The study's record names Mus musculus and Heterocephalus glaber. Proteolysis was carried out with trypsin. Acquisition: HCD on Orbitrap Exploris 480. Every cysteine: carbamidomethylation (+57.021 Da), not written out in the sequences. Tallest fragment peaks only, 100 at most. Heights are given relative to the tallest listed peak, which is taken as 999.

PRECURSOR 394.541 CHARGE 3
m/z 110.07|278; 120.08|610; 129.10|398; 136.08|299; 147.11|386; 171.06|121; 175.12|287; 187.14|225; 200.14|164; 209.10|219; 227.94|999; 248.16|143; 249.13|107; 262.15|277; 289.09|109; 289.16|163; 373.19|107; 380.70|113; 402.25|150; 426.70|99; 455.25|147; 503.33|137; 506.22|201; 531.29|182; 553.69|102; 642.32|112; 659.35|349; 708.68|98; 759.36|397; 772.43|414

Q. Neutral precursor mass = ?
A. With 1.00728 as the proton mass, (m/z − 1.00728) × 3 = 1180.601 Da.

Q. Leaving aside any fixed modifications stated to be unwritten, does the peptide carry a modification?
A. Modifications to report: none.

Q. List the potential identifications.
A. SNAHIQELNR, 0.99

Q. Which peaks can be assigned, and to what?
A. 110.07 Imm-H | 175.12 y1 | 289.16 y2 | 402.25 y3 | 455.25 y7(2+) | 531.29 y4 | 642.32 y5-NH3 | 659.35 y5 | 772.43 y6

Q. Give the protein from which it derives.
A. Annexin (Anxa11, A0AAX6SZX6, Heterocephalus glaber), residues 284 to 293.

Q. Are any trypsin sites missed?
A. Zero.